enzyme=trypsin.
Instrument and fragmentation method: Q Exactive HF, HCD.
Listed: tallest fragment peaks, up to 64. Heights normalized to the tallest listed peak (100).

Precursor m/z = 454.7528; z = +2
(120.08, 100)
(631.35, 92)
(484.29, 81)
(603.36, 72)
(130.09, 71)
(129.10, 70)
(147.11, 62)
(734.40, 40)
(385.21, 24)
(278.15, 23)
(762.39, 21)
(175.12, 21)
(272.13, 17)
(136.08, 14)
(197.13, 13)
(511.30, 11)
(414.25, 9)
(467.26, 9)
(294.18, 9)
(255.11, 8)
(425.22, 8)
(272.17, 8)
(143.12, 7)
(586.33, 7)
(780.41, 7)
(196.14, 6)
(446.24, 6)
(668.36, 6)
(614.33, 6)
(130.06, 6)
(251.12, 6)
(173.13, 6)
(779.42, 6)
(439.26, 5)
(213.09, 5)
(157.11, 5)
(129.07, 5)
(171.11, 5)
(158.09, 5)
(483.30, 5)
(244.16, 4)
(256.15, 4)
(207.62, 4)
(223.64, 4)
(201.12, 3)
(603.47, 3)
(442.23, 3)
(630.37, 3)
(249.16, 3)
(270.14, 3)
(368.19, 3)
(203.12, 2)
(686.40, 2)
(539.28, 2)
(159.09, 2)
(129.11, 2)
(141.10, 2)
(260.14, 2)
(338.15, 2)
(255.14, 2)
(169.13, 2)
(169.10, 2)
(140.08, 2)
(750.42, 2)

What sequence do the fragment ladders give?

A precursor at m/z 454.7528 with charge 2+ means a neutral mass of 907.491 Da.

y-ion ladder, read starting at the C-terminus, from H2O plus a proton (19.018):
y1 147.11: +128.09 = K
y2 278.15: +131.04 = M
y3 425.22: +147.07 = F
Step from the final y ion to the whole peptide (MH+): 483.28 = an unresolved gap

b series, reading in from the N-terminus, initial value a proton (1.007):
b2 272.13: +271.12 = possibly D + R
b3 385.21: +113.08 = L/I
b4 484.29: +99.08 = V
b5 631.35: +147.06 = F
b6 762.39: +131.04 = M
Between the last b ion and the whole peptide (MH+ - H2O): 128.10 = K

These steps get as far as <gap 271.12>LVFMK, leaving the gaps open. Read L as L or I.

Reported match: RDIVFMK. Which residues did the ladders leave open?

Gap 271.12 -> RD (271.128)
Whole peptide: calculated 907.495 Da, measured 907.491.

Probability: 0.95
Ions assigned:
y1 +K 147.11
y2 +M 278.15
y3 +F 425.22
b2 +RD 272.13
b3 +I 385.21
b4 +V 484.29
b5 +F 631.35
b6 +M 762.39
y1-18 129.10
y1-17 130.09
y2-18 260.14
b2-17 255.11
b3-17 368.19
b4-17 467.26
b5-17 614.33
a1 129.11
a5 603.36
a6 734.40
parent-17^2 446.24
immonium F 120.08